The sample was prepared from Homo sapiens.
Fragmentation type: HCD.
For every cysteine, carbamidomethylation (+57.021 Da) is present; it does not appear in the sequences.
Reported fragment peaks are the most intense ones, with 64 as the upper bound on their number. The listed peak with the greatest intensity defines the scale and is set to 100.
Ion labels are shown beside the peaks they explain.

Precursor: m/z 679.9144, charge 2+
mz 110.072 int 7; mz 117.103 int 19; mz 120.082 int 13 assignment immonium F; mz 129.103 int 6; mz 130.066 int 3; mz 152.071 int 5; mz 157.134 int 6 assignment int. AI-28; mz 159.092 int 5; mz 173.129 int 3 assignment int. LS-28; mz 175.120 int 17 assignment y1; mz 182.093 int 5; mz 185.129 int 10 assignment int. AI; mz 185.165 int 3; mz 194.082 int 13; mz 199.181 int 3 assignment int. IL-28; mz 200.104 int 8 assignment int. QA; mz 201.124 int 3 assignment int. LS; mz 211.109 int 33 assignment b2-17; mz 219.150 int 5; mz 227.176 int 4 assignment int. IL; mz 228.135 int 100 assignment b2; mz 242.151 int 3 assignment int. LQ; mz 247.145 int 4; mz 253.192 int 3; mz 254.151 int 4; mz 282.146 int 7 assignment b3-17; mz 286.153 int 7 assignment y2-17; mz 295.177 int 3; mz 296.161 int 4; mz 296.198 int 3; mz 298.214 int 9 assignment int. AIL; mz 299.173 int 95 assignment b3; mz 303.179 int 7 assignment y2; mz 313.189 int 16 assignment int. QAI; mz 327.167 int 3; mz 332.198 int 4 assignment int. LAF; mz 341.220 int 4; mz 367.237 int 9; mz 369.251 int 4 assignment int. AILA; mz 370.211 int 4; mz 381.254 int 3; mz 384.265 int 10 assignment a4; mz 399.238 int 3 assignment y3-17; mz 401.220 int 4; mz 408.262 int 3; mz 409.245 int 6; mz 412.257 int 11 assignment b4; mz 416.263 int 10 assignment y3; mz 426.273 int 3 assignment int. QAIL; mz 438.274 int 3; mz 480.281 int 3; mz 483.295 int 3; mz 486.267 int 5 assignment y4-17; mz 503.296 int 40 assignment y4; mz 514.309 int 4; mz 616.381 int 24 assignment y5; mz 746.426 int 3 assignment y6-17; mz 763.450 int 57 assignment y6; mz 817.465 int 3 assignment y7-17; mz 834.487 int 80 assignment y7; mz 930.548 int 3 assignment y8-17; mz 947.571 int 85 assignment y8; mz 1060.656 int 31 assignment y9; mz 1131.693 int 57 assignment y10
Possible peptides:
1) VQAILAFLSLQR: confident, 99%
Calculated monoisotopic mass: 1357.8082 Da
Error: +4.5 ppm
Bonds covered: 10 of 11
Protein's organism: Homo sapiens
Precursor neutral mass: 1357.814 Da